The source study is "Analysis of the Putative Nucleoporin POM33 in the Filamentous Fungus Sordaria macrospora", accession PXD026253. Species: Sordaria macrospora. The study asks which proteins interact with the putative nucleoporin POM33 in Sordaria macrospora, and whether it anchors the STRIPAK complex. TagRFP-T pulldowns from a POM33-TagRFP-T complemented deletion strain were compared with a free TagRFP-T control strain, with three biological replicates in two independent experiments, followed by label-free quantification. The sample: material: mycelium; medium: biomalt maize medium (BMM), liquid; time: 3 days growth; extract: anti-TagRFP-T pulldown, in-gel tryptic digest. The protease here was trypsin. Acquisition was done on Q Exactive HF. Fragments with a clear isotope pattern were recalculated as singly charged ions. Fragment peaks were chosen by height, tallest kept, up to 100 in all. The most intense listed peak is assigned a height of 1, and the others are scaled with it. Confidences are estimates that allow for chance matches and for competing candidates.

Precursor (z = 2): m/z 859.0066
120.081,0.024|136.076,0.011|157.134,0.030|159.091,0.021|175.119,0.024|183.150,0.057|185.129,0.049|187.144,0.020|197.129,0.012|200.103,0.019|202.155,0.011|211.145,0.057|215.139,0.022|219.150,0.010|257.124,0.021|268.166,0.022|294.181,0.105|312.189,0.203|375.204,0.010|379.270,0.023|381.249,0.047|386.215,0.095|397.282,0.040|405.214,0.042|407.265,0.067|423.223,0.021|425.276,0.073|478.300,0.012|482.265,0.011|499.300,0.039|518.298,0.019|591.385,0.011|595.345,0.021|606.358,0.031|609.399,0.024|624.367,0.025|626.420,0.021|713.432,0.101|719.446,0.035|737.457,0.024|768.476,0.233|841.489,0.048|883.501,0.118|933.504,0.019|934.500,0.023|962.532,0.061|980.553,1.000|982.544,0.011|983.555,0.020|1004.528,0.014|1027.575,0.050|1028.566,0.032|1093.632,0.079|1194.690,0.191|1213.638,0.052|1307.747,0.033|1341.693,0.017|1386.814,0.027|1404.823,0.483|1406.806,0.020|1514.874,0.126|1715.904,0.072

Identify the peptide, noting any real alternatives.
LAQPLTLPN[+0.9840]GLVLPNR
Reliability: near certain, 99%

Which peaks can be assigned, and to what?
175.119 → y1
386.215 → y3
499.300 → y4
768.476 → y7
883.501 → y8
980.553 → y9
1093.632 → y10
1194.690 → y11
1404.823 → y13
185.129 → b2
624.367 → b6
737.457 → b7
1386.814 → y13-H2O
1514.874 → y14-H2O
606.358 → b6-H2O
719.446 → b7-H2O
157.134 → a2
183.150 → PL-CO internal
187.144 → LT-CO internal
197.129 → LT-H2O internal
200.103 → AQ internal
211.145 → PL internal
215.139 → LT internal
425.276 → PLTL internal
482.265 → PN[+0.9840]GLV internal
595.345 → PN[+0.9840]GLVL internal

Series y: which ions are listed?
y1, y3, y4, y7, y8, y9, y10, y11 and y13.

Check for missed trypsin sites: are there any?
Missed cleavages: none.